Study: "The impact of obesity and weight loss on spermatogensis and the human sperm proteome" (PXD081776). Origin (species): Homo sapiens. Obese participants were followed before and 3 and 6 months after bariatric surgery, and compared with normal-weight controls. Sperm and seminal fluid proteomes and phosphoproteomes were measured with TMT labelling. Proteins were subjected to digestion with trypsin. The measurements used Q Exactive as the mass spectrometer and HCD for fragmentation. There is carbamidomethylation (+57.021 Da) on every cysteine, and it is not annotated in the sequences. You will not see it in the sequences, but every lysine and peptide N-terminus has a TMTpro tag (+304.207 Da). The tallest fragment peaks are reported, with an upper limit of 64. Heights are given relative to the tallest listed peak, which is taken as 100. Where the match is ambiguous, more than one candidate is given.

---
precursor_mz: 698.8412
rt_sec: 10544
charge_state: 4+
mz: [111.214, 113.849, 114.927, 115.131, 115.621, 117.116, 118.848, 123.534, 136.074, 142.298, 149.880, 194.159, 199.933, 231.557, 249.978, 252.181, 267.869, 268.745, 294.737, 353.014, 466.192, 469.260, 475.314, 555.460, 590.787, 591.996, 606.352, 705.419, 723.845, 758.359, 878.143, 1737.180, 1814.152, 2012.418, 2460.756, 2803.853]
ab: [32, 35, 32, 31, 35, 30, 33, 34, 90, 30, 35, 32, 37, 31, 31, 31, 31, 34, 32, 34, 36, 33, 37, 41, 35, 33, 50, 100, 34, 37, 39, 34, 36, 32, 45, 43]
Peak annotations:
475.314  b2 +GL
606.352  b3 +M
705.419  b4 +V
136.074  immonium Y
Proposed sequence: GLMVY[+79.9663]ANQVASDMMVSLM[+15.9949]K [0.25]; else GLMVY[+79.9663]ANQVASDMM[+15.9949]VSLMK [0.15]; else GLMVY[+79.9663]ANQVASDM[+15.9949]MVSLMK [0.15]
These differ only in where the modification sits.
Neutral mass: 2791.336 Da